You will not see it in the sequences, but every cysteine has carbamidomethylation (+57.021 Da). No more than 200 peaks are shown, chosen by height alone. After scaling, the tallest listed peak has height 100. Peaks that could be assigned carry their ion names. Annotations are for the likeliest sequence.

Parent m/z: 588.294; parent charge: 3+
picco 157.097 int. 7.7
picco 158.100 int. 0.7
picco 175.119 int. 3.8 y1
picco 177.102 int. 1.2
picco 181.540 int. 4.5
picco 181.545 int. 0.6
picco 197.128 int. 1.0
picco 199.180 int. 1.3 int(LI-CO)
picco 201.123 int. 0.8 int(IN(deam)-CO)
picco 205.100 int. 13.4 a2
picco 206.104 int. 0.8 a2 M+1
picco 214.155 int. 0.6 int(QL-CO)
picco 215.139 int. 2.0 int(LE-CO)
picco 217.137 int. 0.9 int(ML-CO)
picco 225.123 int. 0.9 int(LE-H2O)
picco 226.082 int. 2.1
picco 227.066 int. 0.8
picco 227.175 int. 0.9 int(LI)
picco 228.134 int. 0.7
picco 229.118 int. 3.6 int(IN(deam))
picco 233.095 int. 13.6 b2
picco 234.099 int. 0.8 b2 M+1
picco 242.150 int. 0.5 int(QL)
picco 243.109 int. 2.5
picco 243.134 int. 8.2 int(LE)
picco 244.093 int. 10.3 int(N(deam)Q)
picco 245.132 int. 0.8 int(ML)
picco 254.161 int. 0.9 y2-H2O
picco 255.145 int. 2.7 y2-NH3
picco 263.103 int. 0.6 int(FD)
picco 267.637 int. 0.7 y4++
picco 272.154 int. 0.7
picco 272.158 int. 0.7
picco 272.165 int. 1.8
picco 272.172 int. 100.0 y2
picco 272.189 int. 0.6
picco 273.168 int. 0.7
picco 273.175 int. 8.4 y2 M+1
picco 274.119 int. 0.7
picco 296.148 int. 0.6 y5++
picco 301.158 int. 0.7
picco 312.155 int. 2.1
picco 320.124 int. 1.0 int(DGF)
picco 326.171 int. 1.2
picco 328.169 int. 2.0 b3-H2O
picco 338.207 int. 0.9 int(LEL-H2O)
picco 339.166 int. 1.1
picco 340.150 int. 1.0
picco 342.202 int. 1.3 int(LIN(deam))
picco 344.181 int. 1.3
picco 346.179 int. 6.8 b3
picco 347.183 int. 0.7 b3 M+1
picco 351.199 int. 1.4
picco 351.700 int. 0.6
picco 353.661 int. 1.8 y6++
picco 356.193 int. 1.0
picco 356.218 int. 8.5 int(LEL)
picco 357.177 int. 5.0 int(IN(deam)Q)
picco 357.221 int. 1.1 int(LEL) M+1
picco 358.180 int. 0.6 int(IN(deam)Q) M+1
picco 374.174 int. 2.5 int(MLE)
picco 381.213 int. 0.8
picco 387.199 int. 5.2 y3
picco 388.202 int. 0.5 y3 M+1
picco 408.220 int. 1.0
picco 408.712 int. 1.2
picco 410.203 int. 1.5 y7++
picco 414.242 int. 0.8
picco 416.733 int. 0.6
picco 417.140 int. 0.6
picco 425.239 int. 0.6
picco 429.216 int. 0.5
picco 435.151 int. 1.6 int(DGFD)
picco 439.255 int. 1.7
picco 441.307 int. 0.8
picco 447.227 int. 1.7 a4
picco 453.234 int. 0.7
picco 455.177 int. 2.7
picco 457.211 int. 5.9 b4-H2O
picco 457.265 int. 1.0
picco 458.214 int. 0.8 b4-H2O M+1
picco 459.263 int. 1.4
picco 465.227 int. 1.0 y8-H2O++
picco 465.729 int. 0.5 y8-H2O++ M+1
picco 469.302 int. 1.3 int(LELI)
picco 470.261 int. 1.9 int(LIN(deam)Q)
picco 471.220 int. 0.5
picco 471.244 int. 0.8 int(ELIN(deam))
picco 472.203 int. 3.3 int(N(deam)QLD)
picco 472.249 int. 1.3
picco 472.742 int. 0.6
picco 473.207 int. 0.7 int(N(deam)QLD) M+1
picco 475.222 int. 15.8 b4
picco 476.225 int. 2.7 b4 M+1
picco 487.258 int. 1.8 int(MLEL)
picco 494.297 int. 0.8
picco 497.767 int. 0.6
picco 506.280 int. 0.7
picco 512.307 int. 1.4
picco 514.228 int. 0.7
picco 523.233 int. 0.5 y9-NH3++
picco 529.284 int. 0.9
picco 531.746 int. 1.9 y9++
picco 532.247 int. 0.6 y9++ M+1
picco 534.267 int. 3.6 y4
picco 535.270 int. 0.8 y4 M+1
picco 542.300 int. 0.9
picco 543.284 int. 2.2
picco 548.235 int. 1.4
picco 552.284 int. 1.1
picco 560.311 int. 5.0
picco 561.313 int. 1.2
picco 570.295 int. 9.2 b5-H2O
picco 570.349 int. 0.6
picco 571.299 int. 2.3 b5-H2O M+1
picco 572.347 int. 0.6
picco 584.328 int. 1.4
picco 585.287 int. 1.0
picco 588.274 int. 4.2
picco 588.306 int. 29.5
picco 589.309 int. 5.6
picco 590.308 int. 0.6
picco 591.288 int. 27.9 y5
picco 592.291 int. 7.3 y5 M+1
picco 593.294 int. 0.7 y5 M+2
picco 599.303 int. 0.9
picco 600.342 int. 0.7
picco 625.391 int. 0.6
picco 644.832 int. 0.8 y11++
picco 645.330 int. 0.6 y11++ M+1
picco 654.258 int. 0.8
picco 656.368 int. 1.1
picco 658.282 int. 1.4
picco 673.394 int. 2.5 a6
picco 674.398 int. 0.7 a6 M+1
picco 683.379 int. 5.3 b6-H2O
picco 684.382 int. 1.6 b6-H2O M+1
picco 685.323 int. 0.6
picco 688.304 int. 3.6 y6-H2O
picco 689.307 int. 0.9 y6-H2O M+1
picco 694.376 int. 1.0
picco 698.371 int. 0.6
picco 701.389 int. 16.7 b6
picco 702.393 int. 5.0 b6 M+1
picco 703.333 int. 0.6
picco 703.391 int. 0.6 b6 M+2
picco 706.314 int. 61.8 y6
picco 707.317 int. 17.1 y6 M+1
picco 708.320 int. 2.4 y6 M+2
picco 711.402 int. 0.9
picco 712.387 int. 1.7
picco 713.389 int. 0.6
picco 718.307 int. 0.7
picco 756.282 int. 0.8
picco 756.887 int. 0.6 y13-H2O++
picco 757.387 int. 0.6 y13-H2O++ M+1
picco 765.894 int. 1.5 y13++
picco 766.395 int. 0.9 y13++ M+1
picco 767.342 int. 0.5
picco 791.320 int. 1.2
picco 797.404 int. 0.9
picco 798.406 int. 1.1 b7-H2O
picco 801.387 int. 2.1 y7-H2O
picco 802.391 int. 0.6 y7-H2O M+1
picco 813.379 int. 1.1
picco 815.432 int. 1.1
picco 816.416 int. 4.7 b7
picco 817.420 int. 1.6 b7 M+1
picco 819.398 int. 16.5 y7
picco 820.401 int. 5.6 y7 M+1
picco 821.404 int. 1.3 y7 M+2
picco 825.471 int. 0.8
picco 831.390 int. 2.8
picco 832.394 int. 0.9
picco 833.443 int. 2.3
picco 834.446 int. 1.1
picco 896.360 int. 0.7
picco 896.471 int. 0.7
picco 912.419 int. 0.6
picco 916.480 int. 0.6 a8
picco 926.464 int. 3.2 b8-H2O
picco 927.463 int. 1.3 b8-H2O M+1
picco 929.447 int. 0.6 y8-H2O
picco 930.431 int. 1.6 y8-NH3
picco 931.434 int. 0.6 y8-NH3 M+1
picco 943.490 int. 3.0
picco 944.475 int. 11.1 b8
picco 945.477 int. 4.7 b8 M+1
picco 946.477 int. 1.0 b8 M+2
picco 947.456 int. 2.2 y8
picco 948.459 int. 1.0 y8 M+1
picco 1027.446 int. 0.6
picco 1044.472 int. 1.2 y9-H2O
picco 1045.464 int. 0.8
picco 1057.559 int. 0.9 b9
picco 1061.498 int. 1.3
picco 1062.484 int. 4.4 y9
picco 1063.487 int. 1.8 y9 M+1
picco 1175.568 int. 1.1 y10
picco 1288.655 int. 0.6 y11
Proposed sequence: TMLELIN(deam)QLDGFDPR - 99%
Mods: deamidation on N7 | Cleavages seen: 13 of 14 | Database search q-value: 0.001 | Neutral mass: 1761.860 Da

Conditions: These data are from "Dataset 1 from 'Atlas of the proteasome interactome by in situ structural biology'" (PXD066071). Sample organism: Homo sapiens. The sample: treatment: in situ SDA crosslinking with UV; fraction: SEC fraction 7. Protease for the digest: trypsin. Source instrument: Orbitrap Eclipse.